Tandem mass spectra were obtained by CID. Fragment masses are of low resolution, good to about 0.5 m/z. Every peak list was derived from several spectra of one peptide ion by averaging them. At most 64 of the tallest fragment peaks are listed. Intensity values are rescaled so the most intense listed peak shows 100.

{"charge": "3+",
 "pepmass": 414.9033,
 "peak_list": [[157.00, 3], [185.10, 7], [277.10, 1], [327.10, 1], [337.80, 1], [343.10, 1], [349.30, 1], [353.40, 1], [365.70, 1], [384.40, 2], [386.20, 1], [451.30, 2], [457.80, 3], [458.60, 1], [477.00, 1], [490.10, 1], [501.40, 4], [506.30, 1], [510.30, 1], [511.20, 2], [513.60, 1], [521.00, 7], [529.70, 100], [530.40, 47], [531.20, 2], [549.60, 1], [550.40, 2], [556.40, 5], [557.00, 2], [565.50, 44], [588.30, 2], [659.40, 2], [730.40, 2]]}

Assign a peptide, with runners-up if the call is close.
IAGSIAAAHYIR
Match probability: 0.99

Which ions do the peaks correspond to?
  529.70 y10++
  565.50 y11++
  185.10 b2
  521.00 y10-H2O++
  501.40 y9++
  457.80 y8++
  451.30 y3
  588.30 y4

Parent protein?
Fructose-bisphosphate aldolase (fba1, P36580), residues 82 to 93.

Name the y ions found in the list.
y3, y4, y8, y9, y10 and y11.